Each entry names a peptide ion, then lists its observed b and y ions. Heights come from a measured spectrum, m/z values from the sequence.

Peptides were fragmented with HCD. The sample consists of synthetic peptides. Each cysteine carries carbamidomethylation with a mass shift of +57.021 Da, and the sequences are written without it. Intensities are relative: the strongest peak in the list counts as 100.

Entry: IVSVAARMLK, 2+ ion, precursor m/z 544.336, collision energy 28
147.11 62 y1
213.16 38 b2
260.20 13 y2
300.19 15 b3
438.26 29 y8++
487.79 16 y9++
618.38 14 y5
689.41 28 y6
788.48 13 y7
875.51 100 y8
974.58 10 y9

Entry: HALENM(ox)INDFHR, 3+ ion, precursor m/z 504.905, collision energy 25
156.59 1 y2++
175.12 9 y1
209.10 12 b2
230.13 5 y3++
283.14 6 b5++
287.64 3 y4++
312.18 7 y2
322.19 3 b3
344.66 9 y5++
356.66 59 b6++
401.20 7 y6++
413.20 2 b7++
451.23 7 b4
459.25 14 y3
474.72 4 y7++
527.73 2 b9++
531.74 3 y8++
565.27 41 b5
574.27 24 y4
596.26 3 y9++
652.81 12 y10++
669.80 3 b11++
688.32 100 y5
688.32 100 y11++
712.31 48 b6
801.40 20 y6
825.39 5 b7
948.44 1 y7
1054.46 3 b9
1201.53 2 b10

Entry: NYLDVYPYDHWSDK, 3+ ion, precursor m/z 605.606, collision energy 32
147.11 12 y1
262.14 4 y2
278.11 33 b2
336.66 3 y5++
349.17 10 y3
391.20 18 b3
394.17 2 y6++
475.70 4 y7++
506.22 5 b4
524.23 85 y8++
535.25 16 y4
605.76 44 y9++
655.30 4 y10++
672.31 25 y5
712.81 6 y11++
769.35 6 y12++
787.34 17 y6
950.40 19 y7
1047.45 100 y8
1210.52 16 y9
1309.58 1 y10
1424.61 2 y11

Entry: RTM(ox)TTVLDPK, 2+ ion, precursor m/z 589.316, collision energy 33
147.11 10 y1
244.17 100 y2
258.16 1 b2
304.15 1 b5++
359.19 1 y3
405.19 1 b3
472.28 1 y4
506.24 1 b4
607.29 1 b5
672.39 1 y6
706.36 4 b6
819.44 3 b7
934.47 60 b8
1031.52 1 b9

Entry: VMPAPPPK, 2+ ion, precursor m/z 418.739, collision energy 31
147.11 3 y1
219.64 8 y4++
231.12 6 b2
244.17 9 y2
303.68 22 y6++
341.22 26 y3
369.20 1 y7++
438.27 100 y4
509.31 7 y5
606.36 24 y6
737.40 1 y7

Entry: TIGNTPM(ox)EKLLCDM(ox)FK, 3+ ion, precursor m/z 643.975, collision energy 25
147.11 1 y1
215.14 14 b2
272.16 1 b3
294.18 1 y2
358.64 1 y5++
386.20 1 b4
441.22 1 y3
487.25 1 b5
551.28 1 b10++
556.24 1 y4
716.27 2 y5
722.34 7 y11++
772.86 4 y12++
829.36 1 y6
829.88 4 y13++
858.39 100 y14++
914.94 1 y15++
942.44 1 y7
1070.54 1 y8

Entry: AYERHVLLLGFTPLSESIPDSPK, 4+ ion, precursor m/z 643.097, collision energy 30
147.11 13 y1
235.11 3 b2
244.17 17 y2
272.14 11 y5++
331.20 13 y3
378.69 8 b6++
435.24 16 b7++
446.22 5 y4
491.78 25 b8++
543.28 100 y5
576.83 39 b10++
585.31 13 y11++
650.36 34 b11++
656.36 20 y6
676.37 5 b18+++
700.89 45 b12++
743.39 30 y7
756.38 8 b6
794.42 9 y15++
805.96 14 b14++
808.43 5 b22+++
833.45 4 y22+++
849.47 7 b15++
850.96 4 y16++
869.46 17 b7
872.44 18 y8
957.51 5 b17++
959.47 41 y9
982.55 11 b8
1072.55 8 y10
1095.63 7 b9
1400.77 5 b12

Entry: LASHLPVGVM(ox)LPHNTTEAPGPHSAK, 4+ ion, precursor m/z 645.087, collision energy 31
147.11 10 y1
185.13 6 b2
218.15 2 y2
270.15 6 y5++
305.18 9 y3
310.18 2 b6++
347.19 95 y7++
382.71 16 y8++
409.22 31 b4
437.76 5 b9++
442.24 5 y4
511.28 6 b10++
522.30 70 b5
539.29 17 y5
596.32 27 y6
673.83 8 y13++
686.01 28 y20+++
693.37 100 y7
718.42 6 b7
722.35 23 y14++
741.90 3 b14++
758.39 3 b22+++
764.40 16 y8
775.45 19 b8
778.89 5 y15++
792.42 10 b15++
798.41 2 y23+++
842.95 9 b16++
852.41 16 y16++
874.51 11 b9
893.45 12 y9
901.95 2 y17++
907.47 29 b17++
930.46 27 y18++
942.99 13 b18++
979.99 8 y19++
994.50 9 y10
1021.55 7 b10
1028.52 13 y20++
1095.54 5 y11
1134.63 3 b11
1209.59 3 y12
1443.70 2 y14

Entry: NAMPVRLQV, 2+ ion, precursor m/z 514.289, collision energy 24
118.09 1 y1
186.09 19 b2
246.14 1 y2
317.13 30 b3
356.23 10 y6++
359.23 1 y3
414.18 1 b4
421.75 11 y7++
515.33 1 y4
614.40 1 y5
669.35 1 b6
711.45 100 y6
782.43 1 b7
842.49 16 y7
910.49 1 b8
913.53 1 y8

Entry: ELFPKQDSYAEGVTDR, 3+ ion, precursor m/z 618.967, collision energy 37
175.12 62 y1
243.13 35 b2
290.15 9 y2
391.19 33 y3
490.26 19 y4
547.28 100 y5
676.33 56 y6
684.82 5 y12++
733.35 9 y13++
747.36 45 y7
858.44 5 b7
910.43 7 y8
945.47 9 b8
997.46 10 y9
1112.49 6 y10
1240.54 9 y11

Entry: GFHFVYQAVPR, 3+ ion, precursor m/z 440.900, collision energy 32
175.12 44 y1
272.17 65 y2
342.16 27 b3
371.24 25 y3
442.28 100 y4
489.22 37 b4
570.34 27 y5
588.29 36 b5
751.36 14 b6

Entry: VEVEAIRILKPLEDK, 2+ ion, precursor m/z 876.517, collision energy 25
262.14 11 y2
601.32 71 y5
729.41 17 y6
745.95 8 b13++
762.46 18 y13++
803.46 100 b14++
1023.62 21 b9
1111.68 6 y9
1151.71 70 b10
1361.85 6 b12
1490.89 10 b13

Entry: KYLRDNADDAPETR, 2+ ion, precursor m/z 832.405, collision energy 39
175.12 31 y1
276.17 61 y2
292.17 4 b2
405.25 3 b3
488.75 2 b8++
502.26 14 y4
546.26 3 b9++
561.35 8 b4
573.30 100 y5
581.78 3 b10++
630.30 3 b11++
676.38 10 b5
686.83 2 y12++
688.33 22 y6
694.83 1 b12++
790.42 3 b6
803.35 4 y7
861.46 3 b7
874.39 5 y8
976.48 30 b8
988.43 13 y9
1091.51 66 b9
1103.46 13 y10
1162.55 12 b10
1388.64 9 b12